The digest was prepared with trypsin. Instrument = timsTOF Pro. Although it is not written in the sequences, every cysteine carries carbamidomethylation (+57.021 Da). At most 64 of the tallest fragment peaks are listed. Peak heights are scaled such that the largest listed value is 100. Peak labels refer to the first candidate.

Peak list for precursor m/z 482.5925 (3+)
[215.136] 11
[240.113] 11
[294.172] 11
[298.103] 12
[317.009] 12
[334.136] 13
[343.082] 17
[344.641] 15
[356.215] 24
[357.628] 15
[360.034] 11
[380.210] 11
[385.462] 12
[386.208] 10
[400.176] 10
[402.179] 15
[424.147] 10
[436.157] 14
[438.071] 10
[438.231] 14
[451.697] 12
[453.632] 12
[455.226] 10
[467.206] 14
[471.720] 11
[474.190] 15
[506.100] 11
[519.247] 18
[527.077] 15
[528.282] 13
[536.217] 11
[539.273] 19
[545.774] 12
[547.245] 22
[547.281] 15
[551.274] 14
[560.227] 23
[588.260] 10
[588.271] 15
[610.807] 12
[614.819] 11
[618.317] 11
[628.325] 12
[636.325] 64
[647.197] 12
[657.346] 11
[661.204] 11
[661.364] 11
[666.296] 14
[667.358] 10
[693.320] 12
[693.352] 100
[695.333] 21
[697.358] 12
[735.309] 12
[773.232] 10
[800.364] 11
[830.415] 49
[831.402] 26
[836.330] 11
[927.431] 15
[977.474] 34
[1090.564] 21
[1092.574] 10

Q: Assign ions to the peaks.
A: y4 (438.231), y5 (539.273), y6 (636.325), y7 (693.352), y8 (830.415), y9 (977.474), y10 (1090.564), y10 2+ (545.774), b3 (356.215), y6-H2O (618.317)

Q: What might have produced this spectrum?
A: ILELFHGPTGSFK
Confidence: confident, 99%
Alternatives: none